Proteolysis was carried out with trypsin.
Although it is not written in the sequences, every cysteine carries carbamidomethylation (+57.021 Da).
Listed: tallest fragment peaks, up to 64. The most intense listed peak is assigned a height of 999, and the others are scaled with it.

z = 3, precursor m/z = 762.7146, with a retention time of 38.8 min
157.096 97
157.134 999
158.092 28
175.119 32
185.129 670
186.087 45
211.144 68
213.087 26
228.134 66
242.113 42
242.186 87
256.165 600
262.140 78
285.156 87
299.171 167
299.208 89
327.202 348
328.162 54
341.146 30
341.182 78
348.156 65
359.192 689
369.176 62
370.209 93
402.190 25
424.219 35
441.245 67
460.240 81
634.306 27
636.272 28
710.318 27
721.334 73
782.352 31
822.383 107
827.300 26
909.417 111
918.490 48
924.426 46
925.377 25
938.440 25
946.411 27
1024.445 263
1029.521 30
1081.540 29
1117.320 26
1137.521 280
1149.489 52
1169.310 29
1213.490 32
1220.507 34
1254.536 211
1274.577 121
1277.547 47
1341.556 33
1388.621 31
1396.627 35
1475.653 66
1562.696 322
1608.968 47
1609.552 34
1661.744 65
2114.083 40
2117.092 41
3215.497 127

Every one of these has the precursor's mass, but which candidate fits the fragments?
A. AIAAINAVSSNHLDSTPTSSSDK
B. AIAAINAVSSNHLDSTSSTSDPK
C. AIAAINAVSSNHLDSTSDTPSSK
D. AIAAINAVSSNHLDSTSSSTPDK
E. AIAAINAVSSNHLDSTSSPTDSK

D fits best.

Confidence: probable
What each peak is: y2 = 262.14 | y3 = 359.19 | y4 = 460.24 | y6 = 634.31 | y7 = 721.33 | y8 = 822.38 | y9 = 909.42 | y10 = 1024.45 | y11 = 1137.52 | y12 = 1274.58 | y13 = 1388.62 | y14 = 1475.65 | y15 = 1562.70 | y16 = 1661.74 | b2 = 185.13 | b3 = 256.17 | b4 = 327.20 | y3-H2O = 341.18 | a2 = 157.13 | a4 = 299.21 | internal-NA-CO = 158.09 | internal-NA = 186.09 | internal-PD = 213.09 | internal-IN = 228.13 | internal-NAV = 285.16 | internal-AIN = 299.17 | internal-AAIN = 370.21